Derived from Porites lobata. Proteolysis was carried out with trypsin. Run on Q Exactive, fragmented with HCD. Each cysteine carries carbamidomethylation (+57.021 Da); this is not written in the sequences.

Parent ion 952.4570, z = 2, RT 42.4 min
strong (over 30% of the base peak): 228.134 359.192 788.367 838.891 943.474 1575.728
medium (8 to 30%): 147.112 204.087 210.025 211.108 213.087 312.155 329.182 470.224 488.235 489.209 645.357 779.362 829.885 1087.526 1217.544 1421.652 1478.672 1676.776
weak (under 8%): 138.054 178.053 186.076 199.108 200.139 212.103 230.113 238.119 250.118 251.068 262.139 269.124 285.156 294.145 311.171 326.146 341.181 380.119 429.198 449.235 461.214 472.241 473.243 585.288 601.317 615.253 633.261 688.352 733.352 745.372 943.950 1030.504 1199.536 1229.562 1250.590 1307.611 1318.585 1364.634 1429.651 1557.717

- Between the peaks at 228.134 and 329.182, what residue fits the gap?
  The two peaks differ by 101.048; this matches threonine (T), residue mass 101.048.

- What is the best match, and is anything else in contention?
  {"VQTPGGGGYGSPTGSLEPDK": "secure"}

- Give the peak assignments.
  147.112 (y1), 199.108 (TP internal), 200.139 (a2), 211.108 (b2-17), 212.103 (PGG internal), 213.087 (PD internal), 228.134 (b2), 230.113 (QT internal), 262.139 (y2), 269.124 (PGGG internal), 311.171 (b3-18), 312.155 (b3-17), 326.146 (PGGGG internal), 329.182 (b3), 341.181 (y3-18), 359.192 (y3), 470.224 (y4-18), 488.235 (y4), 489.209 (PGGGGY internal), 585.288 (PTGSLE internal), 601.317 (y5), 688.352 (y6), 745.372 (y7), 779.362 (y17-18(2+)), 788.367 (y17(2+)), 829.885 (y18-18(2+)), 838.891 (y18(2+)), 943.474 (y9), 943.950 (precursor-17(2+)), 1030.504 (y10), 1087.526 (y11), 1199.536 (b14-17), 1250.590 (y12), 1307.611 (y13), 1364.634 (y14), 1421.652 (y15), 1478.672 (y16), 1557.717 (y17-18), 1575.728 (y17), 1676.776 (y18)